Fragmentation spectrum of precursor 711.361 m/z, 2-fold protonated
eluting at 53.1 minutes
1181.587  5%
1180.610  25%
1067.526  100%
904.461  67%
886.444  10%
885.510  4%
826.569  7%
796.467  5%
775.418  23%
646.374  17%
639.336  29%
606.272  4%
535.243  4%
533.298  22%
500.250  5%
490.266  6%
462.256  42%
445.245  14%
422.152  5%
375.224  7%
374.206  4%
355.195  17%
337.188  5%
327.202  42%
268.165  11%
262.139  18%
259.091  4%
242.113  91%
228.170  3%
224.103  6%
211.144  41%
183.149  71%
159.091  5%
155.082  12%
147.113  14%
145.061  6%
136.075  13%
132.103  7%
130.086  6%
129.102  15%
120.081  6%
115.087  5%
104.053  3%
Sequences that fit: {"SGPLYEELASLDK": "99%"}
Modifications: none | Calculated monoisotopic mass: 1420.7086 Da | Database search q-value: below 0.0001 | Organism: Caulobacter vibrioides
Fragment ions: y1 147.113 | y2 262.139 | y3 375.224 | y4 462.256 | y5 533.298 | y6 646.374 | y7 775.418 | y8 904.461 | y9 1067.526 | y10 1180.610 | y11++ 639.336 | b2 145.061 | b3 242.113 | b4 355.195 | y1-H2O 129.102 | y1-NH3 130.086 | y8-H2O 886.444 | b3-H2O 224.103 | b4-H2O 337.188 | b5-H2O 500.250 | a4 327.202 | internal GP 155.082 | internal PL-CO 183.149 | internal PL 211.144 | internal EE 259.091 | internal GPL 268.165 | internal PLY 374.206 | internal LYEE 535.243 | Imm-Y 136.075

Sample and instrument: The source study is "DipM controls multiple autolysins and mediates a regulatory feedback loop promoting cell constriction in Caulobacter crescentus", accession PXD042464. Source organism: Caulobacter vibrioides. Experimental condition: strain: NA1000 derivative; material: cells; extract: anti-FLAG co-immunoprecipitation after formaldehyde crosslinking. The proteins underwent trypsin digestion. The fragmentation method was HCD, and the measurements were made on Q Exactive Plus.